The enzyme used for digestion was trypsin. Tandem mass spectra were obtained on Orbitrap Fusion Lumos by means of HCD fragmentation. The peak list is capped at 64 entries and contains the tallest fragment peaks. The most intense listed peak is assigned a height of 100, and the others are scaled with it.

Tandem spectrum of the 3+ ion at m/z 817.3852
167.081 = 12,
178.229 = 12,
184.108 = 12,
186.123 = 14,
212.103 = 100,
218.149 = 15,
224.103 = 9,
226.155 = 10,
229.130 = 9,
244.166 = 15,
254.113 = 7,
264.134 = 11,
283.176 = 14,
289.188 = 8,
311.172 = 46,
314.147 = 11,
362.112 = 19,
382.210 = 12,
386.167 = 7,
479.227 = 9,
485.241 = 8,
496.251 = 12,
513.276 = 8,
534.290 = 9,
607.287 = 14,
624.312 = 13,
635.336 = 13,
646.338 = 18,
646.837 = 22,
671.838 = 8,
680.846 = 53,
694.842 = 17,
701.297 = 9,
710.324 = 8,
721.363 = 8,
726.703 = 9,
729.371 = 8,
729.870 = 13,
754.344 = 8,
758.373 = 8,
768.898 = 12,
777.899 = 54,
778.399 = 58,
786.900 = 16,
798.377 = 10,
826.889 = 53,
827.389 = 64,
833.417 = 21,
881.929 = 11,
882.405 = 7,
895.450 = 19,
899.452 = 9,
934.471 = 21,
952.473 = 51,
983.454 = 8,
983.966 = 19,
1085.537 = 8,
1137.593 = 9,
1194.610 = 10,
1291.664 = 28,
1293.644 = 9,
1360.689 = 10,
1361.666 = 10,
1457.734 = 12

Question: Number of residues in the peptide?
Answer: Residues: 25.

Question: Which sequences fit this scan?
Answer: SSPNVANQPPS[Phospho]PGGKGPYTSGTAAK
Assignment confidence: very strong

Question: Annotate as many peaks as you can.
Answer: 212.10 is internal PGG, 218.15 is y2, 254.11 is b3-H2O, 283.18 is internal KGP, 289.19 is y3, 311.17 is internal PNV, 314.15 is internal ANQ, 362.11 is internal PPS[Phospho], 382.21 is internal PNVA, 386.17 is b4, 485.24 is b5, 496.25 is internal PNVAN, 534.29 is y6, 624.31 is internal PNVANQ, 635.34 is y7, 646.34 is y14^2, 646.84 is y14^2 13C, 680.85 is y15-H3PO4^2, 729.37 is b16-H3PO4^2, 729.87 is b16-H3PO4^2 13C, 777.90 is b17-H3PO4^2, 778.40 is b17-H3PO4^2 13C, 798.38 is b8, 826.89 is b17^2, 827.39 is b17^2 13C, 882.41 is y18-NH3^2, 895.45 is y9, 934.47 is y10-H2O, 952.47 is y10, 983.45 is y20^2, 1137.59 is y12, 1194.61 is y13, 1291.66 is y14, 1360.69 is y15-H3PO4, 1457.73 is b16-H3PO4

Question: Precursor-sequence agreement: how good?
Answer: Compared with the calculated m/z (817.3831), the error amounts to +2.6 ppm.